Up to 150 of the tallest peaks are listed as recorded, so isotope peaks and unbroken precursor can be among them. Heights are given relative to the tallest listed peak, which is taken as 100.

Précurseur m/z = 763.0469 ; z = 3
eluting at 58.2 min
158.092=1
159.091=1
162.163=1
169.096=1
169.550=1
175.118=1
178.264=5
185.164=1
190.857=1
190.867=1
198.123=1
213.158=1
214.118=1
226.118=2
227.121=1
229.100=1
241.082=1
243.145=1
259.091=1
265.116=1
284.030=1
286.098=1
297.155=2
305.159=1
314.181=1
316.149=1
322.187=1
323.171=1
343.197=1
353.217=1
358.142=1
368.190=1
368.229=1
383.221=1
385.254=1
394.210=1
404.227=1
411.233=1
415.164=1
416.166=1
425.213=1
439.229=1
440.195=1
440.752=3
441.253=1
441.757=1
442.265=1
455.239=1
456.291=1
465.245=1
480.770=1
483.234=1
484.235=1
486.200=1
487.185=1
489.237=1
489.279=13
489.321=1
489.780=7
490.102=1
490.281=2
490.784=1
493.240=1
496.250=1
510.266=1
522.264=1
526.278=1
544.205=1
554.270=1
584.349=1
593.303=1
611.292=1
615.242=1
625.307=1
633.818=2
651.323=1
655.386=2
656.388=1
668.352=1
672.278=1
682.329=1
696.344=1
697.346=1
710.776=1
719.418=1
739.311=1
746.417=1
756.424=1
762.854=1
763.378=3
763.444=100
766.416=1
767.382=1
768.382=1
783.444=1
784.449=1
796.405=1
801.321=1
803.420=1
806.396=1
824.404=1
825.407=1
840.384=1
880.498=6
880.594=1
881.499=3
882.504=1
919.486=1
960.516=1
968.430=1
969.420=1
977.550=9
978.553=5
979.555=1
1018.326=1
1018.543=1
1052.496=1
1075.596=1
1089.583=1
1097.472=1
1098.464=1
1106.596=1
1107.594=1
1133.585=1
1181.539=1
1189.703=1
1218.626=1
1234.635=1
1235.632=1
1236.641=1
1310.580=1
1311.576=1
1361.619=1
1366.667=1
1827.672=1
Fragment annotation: 175.118 = y1 +R; 385.254 = y3 +PL; 456.291 = y4 +A; 584.349 = y5 +Q; 655.386 = y6 +A; 783.444 = y7 +Q; 880.498 = y8 +P; 440.752 = y8++; 977.550 = y9 +P; 489.279 = y9++; 1106.596 = y10 +E; 1235.632 = y11 +E; 1366.667 = y12 +M; 214.118 = b3 +AAA; 439.229 = b5 +PQ; 510.266 = b6 +A; 696.344 = b7 +W; 767.382 = b8 +A; 824.404 = b9 +G; 1052.496 = b11 +PM; 1181.539 = b12 +E; 1310.580 = b13 +E; 158.092 = y1-NH3; 368.229 = y3-NH3; 766.416 = y7-NH3; 960.516 = y9-NH3; 480.770 = y9-NH3++; 493.240 = b6-NH3; 806.396 = b9-H2O; 411.233 = a5; 668.352 = a7; 796.405 = a9; 169.096 = int. AP; 198.123 = int. PQ-CO; 226.118 = int. PQ; 229.100 = int. PM; 241.082 = int. EE-H2O; 259.091 = int. EE; 297.155 = int. APQ; 323.171 = int. PPQ; 358.142 = int. PME; 368.190 = int. AAPQ; 394.210 = int. PPQA; 415.164 = int. GPME; 425.213 = int. PQAQ; 483.234 = int. PQAW; 487.185 = int. PMEE; 496.250 = int. PQAQA; 522.264 = int. PPQAQ; 554.270 = int. PQAWA; 593.303 = int. PPQAQA; 611.292 = int. PQAWAG; 159.091 = immonium W; 227.121 = int. PQ 13C; 416.166 = int. GPME 13C; 441.253 = y8++ 13C; 441.757 = y8++ 13C2; 484.235 = int. PQAW 13C; 489.780 = y9++ 13C; 490.281 = y9++ 13C2; 490.784 = y9++ 13C3; 656.388 = y6 13C; 697.346 = b7 13C; 768.382 = b8 13C; 784.449 = y7 13C; 825.407 = b9 13C; 881.499 = y8 13C; 882.504 = y8 13C2; 978.553 = y9 13C; 979.555 = y9 13C2; 1107.594 = y10 13C; 1236.641 = y11 13C; 1311.576 = b13 13C
Peptide call: AAAPQAWAGPMEEPPQAQAPLR
ID confidence: 99%
Chemical formula: C101H155N29O30S
Monoisotopic mass: 2286.1215 Da
Mass error: -1.2 ppm
Intensity explained: 39%
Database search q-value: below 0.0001
Source protein: Drebrin (DBN1, A0A096N9V5)
Position in protein: 437-458
Order not shown by the fragments: P4-Q5, P20-L21

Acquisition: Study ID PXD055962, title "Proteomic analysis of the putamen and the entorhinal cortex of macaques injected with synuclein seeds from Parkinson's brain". Experimental condition: organism: Papio (baboon). For digestion, trypsin was used. Mass spectrometer: Orbitrap Fusion Lumos. Fragmentation method: HCD.